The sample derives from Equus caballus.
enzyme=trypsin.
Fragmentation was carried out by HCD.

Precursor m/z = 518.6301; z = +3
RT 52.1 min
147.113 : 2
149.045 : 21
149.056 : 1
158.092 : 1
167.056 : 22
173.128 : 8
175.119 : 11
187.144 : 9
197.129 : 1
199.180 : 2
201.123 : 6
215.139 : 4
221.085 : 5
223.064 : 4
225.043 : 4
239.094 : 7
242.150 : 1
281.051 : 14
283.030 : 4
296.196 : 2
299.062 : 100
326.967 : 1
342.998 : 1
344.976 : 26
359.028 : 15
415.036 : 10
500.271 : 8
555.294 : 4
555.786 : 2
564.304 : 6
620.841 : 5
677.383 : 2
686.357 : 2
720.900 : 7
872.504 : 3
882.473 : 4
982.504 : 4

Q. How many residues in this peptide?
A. Its length is 13 residues.

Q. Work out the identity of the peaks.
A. y1-NH3 158.092 | a2 173.128 | y1 175.119 | b2 201.123 | b3-H2O 296.196 | y8^2+ 500.271 | y9-H2O^2+ 555.294 | y9-NH3^2+ 555.786 | y9^2+ 564.304 | y10^2+ 620.841 | y11^2+ 677.383 | y12^2+ 720.900 | y8-NH3 982.504

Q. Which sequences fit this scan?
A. LSLIQPSREQVQR [99%]

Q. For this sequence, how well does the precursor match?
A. Calculated m/z 518.6301 implies an error of 0.0 ppm.

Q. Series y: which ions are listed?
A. y1, y8, y9, y10, y11 and y12.

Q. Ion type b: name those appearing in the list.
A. b2.